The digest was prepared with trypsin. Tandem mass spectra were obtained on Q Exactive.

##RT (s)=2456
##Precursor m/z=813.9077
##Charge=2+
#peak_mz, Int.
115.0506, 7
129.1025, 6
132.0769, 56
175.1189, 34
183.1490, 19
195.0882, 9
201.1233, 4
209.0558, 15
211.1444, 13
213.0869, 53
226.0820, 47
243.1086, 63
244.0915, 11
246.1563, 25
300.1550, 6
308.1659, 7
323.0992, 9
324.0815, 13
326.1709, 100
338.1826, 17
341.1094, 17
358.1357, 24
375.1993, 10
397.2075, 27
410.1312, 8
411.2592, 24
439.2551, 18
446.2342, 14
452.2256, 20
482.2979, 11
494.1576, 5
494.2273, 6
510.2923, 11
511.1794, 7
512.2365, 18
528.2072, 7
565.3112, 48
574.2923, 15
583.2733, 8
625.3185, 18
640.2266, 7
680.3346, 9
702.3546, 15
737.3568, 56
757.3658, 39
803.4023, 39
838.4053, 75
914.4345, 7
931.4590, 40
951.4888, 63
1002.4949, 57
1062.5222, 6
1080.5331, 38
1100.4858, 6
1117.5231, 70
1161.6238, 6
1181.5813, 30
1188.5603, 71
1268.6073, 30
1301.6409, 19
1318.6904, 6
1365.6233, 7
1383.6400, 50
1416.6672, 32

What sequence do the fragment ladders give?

With m/z 813.9077 and charge 2+, the precursor has a neutral mass of 1625.801 Da.

The y series is read from the C-terminus and starts from water plus a proton (19.018):
y1 175.1189: +156.1011 = R
y2 246.1563: +71.0374 = A
y3 375.1993: +129.0430 = E
y4 446.2342: +71.0349 = A
y5 574.2923: +128.0581 = Q
y6 702.3546: +128.0623 = Q
y7 803.4023: +101.0477 = T
y8 931.4590: +128.0567 = Q
y9 1002.4949: +71.0359 = A
y10 1117.5231: +115.0282 = D
y11 1188.5603: +71.0372 = A
y12 1301.6409: +113.0806 = L/I
y13 1416.6672: +115.0263 = D
Delta (MH+ - last y): 210.14 = a gap that may be L/I + P (this step gives no order)

Here is the b series, read from the N-terminus and starting from a proton (1.007):
b2 211.1444: +210.1371 = a gap that may be L/I + P (this step gives no order)
b3 326.1709: +115.0265 = D
b4 439.2551: +113.0842 = L/I
b5 510.2923: +71.0372 = A
b6 625.3185: +115.0262 = D
b ion 1181.5813: +556.2628 = residues not identified by this step

These singly charged ions give only part of the sequence: [210.1371 Da]DLADAQTQQAEAR. Any L could be I.

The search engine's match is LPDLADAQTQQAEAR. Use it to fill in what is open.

210.1371 Da is LP, whose residues add up to 210.137.
The whole peptide comes to 1625.801 Da, against 1625.801 measured.

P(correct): 0.99
Peak identities:
m/z 175.1189: y1
m/z 183.1490: a2
m/z 211.1444: b2
m/z 213.0869: internal-PD
m/z 246.1563: y2
m/z 300.1550: internal-DLA
m/z 326.1709: b3
m/z 375.1993: y3
m/z 397.2075: internal-PDLA
m/z 411.2592: a4
m/z 439.2551: b4
m/z 446.2342: y4
m/z 482.2979: a5
m/z 510.2923: b5
m/z 512.2365: internal-PDLAD
m/z 574.2923: y5
m/z 583.2733: internal-PDLADA
m/z 625.3185: b6
m/z 702.3546: y6
m/z 757.3658: y14²⁺
m/z 803.4023: y7
m/z 914.4345: y8-NH3
m/z 931.4590: y8
m/z 1002.4949: y9
m/z 1117.5231: y10
m/z 1181.5813: b11
m/z 1188.5603: y11
m/z 1301.6409: y12
m/z 1416.6672: y13
Likely also present: NQDSTELTGDINYR (2+), giving b2 243.1086, y2 338.1826, b3 358.1357, y3 452.2256, y4 565.3112, y5 680.3346, y6 737.3568, y7 838.4053, y8 951.4888, y9 1080.5331, y11 1268.6073, y12 1383.6400